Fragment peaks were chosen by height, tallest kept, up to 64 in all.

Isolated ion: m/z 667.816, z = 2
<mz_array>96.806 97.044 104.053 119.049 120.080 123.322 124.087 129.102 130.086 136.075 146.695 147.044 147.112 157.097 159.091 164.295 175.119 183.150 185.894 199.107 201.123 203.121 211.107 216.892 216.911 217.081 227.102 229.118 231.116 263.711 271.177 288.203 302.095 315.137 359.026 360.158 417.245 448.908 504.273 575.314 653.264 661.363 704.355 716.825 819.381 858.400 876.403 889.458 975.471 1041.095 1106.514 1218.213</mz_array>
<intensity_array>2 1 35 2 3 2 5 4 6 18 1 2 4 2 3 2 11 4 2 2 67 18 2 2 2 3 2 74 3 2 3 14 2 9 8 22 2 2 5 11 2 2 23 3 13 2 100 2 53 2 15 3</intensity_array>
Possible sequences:
1. DLMVGDEASELR [99%]
Mods: none | Elemental formula: C54H91N15O22S | Calculated mass: 1333.6184 Da | Backbone bonds with an ion: 10 of 11 | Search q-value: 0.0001 | Taxon: Rattus norvegicus | Observed mass: 1333.617 Da
Fragment annotation: M immonium 104.053 | internal-VG-CO 129.102 | internal-VG 157.097 | y1 175.119 | a2 201.123 | internal-MV-CO 203.121 | b2-H2O 211.107 | internal-SE 217.081 | b2 229.118 | internal-MV 231.116 | y2-NH3 271.177 | y2 288.203 | internal-GDE 302.095 | b3 360.158 | y3 417.245 | y4 504.273 | y5 575.314 | y6 704.355 | y7 819.381 | y8-H2O 858.400 | y8 876.403 | y9 975.471 | y10 1106.514

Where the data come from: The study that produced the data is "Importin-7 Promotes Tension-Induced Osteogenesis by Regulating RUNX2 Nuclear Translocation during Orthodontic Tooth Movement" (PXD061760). Sample species: Rattus norvegicus. Recorded for this sample: material: bone marrow mesenchymal stem cells (lysate); pull-down: IgG control; extract: immunoprecipitate. The enzyme used for digestion was trypsin. Mass spectrometer: Q Exactive. Charge deconvolution was applied to those fragments whose charge was readable.